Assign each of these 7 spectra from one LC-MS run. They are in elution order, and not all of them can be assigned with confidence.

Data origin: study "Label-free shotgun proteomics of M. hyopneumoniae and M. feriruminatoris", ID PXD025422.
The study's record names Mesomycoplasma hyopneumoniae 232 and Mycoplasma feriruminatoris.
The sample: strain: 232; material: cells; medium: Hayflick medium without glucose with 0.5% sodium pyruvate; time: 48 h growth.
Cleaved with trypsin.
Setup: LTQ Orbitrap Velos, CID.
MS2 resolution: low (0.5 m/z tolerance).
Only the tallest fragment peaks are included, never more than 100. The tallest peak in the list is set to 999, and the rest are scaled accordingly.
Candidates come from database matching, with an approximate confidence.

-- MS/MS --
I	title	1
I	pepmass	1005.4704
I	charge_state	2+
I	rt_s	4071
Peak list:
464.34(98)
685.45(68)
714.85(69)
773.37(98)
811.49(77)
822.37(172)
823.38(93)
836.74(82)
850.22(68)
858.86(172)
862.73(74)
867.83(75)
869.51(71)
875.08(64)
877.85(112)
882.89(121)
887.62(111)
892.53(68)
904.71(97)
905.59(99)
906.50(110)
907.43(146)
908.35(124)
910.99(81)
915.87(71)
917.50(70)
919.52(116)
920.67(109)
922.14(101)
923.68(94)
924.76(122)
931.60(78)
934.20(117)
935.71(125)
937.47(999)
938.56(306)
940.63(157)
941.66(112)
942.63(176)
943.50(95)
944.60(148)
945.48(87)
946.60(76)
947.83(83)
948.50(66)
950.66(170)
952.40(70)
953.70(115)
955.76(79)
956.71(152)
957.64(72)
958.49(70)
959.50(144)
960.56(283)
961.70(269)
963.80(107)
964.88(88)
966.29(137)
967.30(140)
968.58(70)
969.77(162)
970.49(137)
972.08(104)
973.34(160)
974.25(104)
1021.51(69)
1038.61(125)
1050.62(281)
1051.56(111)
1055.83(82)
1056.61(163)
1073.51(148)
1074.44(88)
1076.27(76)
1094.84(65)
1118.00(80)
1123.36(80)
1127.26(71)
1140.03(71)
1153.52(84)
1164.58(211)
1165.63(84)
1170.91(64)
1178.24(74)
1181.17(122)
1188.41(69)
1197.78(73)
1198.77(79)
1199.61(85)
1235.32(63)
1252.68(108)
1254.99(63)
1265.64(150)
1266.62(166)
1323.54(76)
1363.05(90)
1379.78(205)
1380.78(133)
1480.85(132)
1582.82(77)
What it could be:
* LDEATTNTNLN[Deamidated]NEDFGLK 0.80
* LDEATTNTNLNN[Deamidated]EDFGLK 0.15
These differ only in where the modification sits.
Observed mass: 2008.926 Da
Annotation (top candidate): 464.34 = y_4, 822.37 = y_7, 823.38 = y_7 isotope, 919.52 = y_8-H2O, 937.47 = y_8, 938.56 = y_8 isotope, 960.56 = b_9, 1050.62 = y_9, 1051.56 = y_9 isotope, 1056.61 = b_10-NH3, 1073.51 = b_10, 1074.44 = b_10 isotope, 1164.58 = y_10, 1165.63 = y_10 isotope, 1188.41 = b_11, 1265.64 = y_11, 1379.78 = y_12, 1380.78 = y_12 isotope, 1480.85 = y_13

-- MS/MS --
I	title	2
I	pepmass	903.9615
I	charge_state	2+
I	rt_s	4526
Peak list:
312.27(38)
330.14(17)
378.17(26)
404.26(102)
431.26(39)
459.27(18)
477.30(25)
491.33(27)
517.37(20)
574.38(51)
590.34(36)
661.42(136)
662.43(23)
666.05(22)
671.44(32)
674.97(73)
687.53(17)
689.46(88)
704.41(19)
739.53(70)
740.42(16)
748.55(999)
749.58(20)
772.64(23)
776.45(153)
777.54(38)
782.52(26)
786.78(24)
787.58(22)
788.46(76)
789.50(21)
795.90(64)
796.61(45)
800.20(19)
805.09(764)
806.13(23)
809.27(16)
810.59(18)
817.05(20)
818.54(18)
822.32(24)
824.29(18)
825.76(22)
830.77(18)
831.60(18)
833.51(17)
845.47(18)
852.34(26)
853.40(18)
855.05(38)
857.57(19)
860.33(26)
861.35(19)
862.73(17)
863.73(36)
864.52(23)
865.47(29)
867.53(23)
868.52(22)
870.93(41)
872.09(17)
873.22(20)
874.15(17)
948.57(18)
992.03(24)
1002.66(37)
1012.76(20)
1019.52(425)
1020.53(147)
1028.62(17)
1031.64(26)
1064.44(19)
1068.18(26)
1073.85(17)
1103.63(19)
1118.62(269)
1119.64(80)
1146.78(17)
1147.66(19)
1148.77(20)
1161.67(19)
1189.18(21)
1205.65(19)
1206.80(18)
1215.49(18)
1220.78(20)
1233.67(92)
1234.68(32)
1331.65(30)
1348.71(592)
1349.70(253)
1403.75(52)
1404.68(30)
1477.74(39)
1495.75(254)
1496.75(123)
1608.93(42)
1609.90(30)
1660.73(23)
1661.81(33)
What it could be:
* VVIFN[Deamidated]DVNEDSGISAVK 0.85
* VVIFNDVN[Deamidated]EDSGISAVK 0.05
These differ only in where the modification sits.
Intensity explained: 76%
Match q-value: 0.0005
Observed mass: 1805.908 Da
Annotation (top candidate): 312.27 = b_3, 404.26 = y_4, 431.26 = a_4, 517.37 = y_5, 661.42 = y_7, 662.43 = y_7 isotope, 671.44 = b_6-H2O, 674.97 = y_13++, 689.46 = b_6, 748.55 = y_14++, 776.45 = y_8, 777.54 = y_8 isotope, 788.46 = b_7, 789.50 = b_7 isotope, 805.09 = y_15++, 1019.52 = y_10, 1020.53 = y_10 isotope, 1031.64 = b_9, 1118.62 = y_11, 1119.64 = y_11 isotope, 1233.67 = y_12, 1234.68 = y_12 isotope, 1331.65 = y_13-NH3, 1348.71 = y_13, 1349.70 = y_13 isotope, 1403.75 = b_13, 1404.68 = b_13 isotope, 1477.74 = y_14-H2O, 1495.75 = y_14, 1496.75 = y_14 isotope, 1608.93 = y_15, 1609.90 = y_15 isotope, 1660.73 = b_16

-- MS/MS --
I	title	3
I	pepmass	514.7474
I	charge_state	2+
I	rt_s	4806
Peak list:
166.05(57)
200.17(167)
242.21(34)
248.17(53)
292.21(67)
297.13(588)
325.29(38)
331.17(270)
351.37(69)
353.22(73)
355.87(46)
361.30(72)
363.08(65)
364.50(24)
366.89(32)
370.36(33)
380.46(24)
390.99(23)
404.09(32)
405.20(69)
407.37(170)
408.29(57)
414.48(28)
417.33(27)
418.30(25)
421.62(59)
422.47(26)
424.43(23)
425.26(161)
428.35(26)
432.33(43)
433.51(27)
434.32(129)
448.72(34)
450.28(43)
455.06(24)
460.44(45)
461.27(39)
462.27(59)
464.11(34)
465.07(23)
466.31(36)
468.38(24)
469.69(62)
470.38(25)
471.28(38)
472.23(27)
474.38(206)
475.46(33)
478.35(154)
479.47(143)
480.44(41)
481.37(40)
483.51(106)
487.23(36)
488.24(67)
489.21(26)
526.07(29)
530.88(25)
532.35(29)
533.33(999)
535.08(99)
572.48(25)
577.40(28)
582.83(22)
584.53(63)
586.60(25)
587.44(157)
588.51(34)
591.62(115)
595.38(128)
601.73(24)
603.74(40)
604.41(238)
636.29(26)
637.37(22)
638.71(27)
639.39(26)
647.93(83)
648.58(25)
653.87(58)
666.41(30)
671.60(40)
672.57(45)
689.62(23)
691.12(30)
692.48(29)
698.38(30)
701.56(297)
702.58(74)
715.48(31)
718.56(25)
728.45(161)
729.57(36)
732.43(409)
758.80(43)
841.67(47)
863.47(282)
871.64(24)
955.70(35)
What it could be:
* YQAAVAQMF 0.99
Intensity explained: 41%
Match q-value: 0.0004
Observed mass: 1027.480 Da
Annotation: 166.05 = y_1, 292.21 = b_2, 297.13 = y_2, 425.26 = y_3, 434.32 = b_4, 533.33 = b_5, 587.44 = b_6-NH3, 588.51 = b_6-NH3 isotope, 595.38 = y_5, 604.41 = b_6, 666.41 = y_6, 732.43 = b_7, 863.47 = b_8

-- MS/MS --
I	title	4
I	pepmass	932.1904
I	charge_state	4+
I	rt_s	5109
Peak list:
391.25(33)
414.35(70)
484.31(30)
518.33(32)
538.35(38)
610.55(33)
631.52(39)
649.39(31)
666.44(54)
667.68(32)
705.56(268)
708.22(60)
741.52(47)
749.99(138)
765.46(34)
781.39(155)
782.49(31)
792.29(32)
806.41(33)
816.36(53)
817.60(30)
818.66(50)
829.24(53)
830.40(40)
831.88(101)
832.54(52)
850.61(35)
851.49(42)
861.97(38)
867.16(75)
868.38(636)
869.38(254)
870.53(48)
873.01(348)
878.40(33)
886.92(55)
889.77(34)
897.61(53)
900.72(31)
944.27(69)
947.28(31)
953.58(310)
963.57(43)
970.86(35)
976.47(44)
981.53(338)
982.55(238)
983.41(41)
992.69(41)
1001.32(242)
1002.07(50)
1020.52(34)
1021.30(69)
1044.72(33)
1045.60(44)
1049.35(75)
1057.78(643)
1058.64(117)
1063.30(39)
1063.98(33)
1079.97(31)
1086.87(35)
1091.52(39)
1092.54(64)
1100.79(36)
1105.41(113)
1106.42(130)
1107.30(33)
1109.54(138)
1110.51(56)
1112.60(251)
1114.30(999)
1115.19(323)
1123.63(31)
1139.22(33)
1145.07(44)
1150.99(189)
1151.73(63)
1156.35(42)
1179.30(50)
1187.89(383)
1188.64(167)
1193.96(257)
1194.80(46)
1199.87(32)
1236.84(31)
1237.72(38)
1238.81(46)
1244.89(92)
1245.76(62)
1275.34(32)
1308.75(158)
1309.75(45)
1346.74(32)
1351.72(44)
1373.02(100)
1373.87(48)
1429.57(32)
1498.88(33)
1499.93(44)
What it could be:
* KSDENLEVEKLEN[Deamidated]QDDNLIFNQQISDQFDEK 0.50
* KSDEN[Deamidated]LEVEKLENQDDNLIFNQQISDQFDEK 0.30
* KSDENLEVEKLENQ[Deamidated]DDNLIFNQQISDQFDEK 0.05
* something unlisted 0.15
These differ only in where the modification sits.
Observed mass: 3724.732 Da
Annotation (top candidate): 538.35 = y_4, 666.44 = y_5, 749.99 = y_12++, 781.39 = y_6, 782.49 = y_6 isotope, 816.36 = b_7, 868.38 = y_7, 869.38 = y_7 isotope, 873.01 = b_22+++, 953.58 = b_24+++, 981.53 = y_8, 982.55 = y_8 isotope, 1001.32 = b_17++, 1057.78 = b_18++ or b_27-H2O+++, 1091.52 = y_9-H2O, 1105.41 = b_19-H2O++, 1109.54 = y_9, 1110.51 = y_9 isotope, 1112.60 = b_28+++, 1114.30 = b_19++, 1150.99 = b_29+++, 1187.89 = b_20++, 1193.96 = b_30+++ or y_30-H2O+++, 1237.72 = y_10, 1244.89 = b_21++, 1351.72 = y_11, 1373.02 = b_23++

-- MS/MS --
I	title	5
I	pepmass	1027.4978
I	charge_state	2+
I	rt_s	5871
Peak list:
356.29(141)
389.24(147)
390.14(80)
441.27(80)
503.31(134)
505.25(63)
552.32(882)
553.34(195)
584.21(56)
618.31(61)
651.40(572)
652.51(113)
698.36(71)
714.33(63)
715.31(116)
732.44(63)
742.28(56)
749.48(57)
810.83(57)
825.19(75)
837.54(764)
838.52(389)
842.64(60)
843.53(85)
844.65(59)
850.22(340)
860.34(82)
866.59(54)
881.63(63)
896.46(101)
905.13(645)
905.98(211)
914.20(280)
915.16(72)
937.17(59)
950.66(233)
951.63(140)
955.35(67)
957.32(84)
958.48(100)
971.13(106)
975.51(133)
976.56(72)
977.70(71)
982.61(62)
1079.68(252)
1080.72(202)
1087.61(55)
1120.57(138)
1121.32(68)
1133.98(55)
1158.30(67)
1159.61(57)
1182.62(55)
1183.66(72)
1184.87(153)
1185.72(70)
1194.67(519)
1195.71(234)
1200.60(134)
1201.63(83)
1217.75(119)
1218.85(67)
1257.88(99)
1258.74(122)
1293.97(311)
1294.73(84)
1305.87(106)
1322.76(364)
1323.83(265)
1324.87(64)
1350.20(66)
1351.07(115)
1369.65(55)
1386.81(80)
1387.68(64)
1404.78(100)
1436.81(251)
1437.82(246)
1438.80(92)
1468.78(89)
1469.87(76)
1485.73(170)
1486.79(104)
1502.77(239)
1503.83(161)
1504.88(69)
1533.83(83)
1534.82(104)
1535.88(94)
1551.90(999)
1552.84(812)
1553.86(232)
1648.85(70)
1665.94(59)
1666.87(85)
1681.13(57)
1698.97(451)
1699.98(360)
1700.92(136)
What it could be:
* LNQFN[Deamidated]NQDELWVYLEK 0.75
* LNQFNN[Deamidated]QDELWVYLEK 0.20
These differ only in where the modification sits.
Observed mass: 2052.981 Da
Annotation (top candidate): 356.29 = b_3, 389.24 = y_3, 503.31 = b_4, 552.32 = y_4, 553.34 = y_4 isotope, 618.31 = b_5, 651.40 = y_5, 652.51 = y_5 isotope, 714.33 = b_6-H2O, 715.31 = b_6-NH3, 732.44 = b_6, 837.54 = y_6, 838.52 = y_6 isotope, 843.53 = b_7-NH3, 844.65 = b_7-NH3 isotope, 850.22 = y_13++, 860.34 = b_7, 905.13 = y_14-H2O++, 914.20 = y_14++, 950.66 = y_7, 951.63 = y_7 isotope, 958.48 = b_8-NH3, 971.13 = y_15++, 975.51 = b_8, 976.56 = b_8 isotope, 1079.68 = y_8, 1080.72 = y_8 isotope, 1087.61 = b_9-NH3, 1194.67 = y_9, 1195.71 = y_9 isotope, 1200.60 = b_10-NH3, 1201.63 = b_10-NH3 isotope, 1217.75 = b_10, 1218.85 = b_10 isotope, 1322.76 = y_10, 1323.83 = y_10 isotope, 1436.81 = y_11, 1437.82 = y_11 isotope, 1485.73 = b_12-NH3, 1486.79 = b_12-NH3 isotope, 1502.77 = b_12, 1503.83 = b_12 isotope, 1533.83 = y_12-H2O, 1534.82 = y_12-NH3, 1535.88 = y_12-NH3 isotope, 1551.90 = y_12, 1552.84 = y_12 isotope, 1648.85 = b_13-NH3, 1665.94 = b_13, 1698.97 = y_13, 1699.98 = y_13 isotope

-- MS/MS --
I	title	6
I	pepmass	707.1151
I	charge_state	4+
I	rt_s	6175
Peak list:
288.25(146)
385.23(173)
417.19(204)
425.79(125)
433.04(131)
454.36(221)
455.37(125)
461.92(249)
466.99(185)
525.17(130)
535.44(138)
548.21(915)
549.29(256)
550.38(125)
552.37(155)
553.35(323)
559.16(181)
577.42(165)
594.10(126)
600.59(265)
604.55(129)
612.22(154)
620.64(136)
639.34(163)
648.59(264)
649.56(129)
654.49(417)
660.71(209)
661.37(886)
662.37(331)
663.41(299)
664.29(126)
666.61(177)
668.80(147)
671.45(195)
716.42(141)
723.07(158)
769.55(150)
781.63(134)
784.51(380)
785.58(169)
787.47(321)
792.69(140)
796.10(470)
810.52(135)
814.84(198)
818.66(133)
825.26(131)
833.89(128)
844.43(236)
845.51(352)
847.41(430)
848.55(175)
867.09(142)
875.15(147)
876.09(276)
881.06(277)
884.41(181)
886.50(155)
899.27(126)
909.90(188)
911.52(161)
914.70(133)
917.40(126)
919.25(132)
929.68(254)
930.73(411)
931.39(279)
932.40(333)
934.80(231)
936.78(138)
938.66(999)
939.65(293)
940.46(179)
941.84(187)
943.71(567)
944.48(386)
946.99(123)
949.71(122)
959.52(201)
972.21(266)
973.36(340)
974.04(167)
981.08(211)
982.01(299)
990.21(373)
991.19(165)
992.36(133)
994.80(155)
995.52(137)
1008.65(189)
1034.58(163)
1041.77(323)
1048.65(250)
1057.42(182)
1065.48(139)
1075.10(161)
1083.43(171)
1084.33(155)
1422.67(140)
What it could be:
* QTKPNQIEPLEHYLGQTWLMEIR picked at isotope +1 0.35
* QTKPNQIEPLEHYLGQ[Deamidated]TWLMEIR 0.20
* QTKPN[Deamidated]QIEPLEHYLGQTWLMEIR 0.15
* something unlisted 0.30
Observed mass: 2824.431 Da (M+1 peak)
Annotation (top candidate): 288.25 = y_2, 417.19 = y_3, 548.21 = y_4, 549.29 = y_4 isotope, 661.37 = y_5, 662.37 = y_5 isotope, 810.52 = b_7, 847.41 = y_6, 848.55 = y_6 isotope, 875.15 = b_15++, 943.71 = y_15++

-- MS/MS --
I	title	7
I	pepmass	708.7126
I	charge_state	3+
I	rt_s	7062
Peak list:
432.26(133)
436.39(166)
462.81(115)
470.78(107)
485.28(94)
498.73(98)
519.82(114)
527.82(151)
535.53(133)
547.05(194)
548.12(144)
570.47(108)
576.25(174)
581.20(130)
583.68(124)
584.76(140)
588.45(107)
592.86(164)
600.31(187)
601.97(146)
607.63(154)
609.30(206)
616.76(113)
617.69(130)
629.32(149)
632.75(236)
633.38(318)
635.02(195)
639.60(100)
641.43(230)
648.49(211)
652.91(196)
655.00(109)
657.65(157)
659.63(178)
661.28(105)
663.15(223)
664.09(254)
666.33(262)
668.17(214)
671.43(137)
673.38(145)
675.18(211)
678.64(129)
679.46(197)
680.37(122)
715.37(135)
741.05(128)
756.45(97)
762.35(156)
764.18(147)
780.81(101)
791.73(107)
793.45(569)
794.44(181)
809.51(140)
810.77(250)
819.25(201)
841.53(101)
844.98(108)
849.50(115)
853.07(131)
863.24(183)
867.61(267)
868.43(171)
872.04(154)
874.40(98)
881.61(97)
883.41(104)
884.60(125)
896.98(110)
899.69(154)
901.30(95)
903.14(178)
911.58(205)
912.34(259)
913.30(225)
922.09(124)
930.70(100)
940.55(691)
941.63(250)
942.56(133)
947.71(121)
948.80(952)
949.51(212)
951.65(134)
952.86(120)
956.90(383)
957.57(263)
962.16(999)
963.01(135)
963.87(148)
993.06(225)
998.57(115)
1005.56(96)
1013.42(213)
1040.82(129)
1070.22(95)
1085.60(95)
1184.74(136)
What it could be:
* VEGNSIRN[Deamidated]LTVFVFDAITK 0.80
* VEGN[Deamidated]SIRNLTVFVFDAITK 0.15
These differ only in where the modification sits.
Observed mass: 2123.116 Da
Annotation (top candidate): 432.26 = y_4, 592.86 = b_11++, 600.31 = b_6, 666.33 = b_12++, 756.45 = b_7, 793.45 = y_7, 794.44 = y_7 isotope, 863.24 = y_15++, 940.55 = y_8, 941.63 = y_8 isotope, 948.80 = y_17++, 1085.60 = b_10, 1184.74 = b_11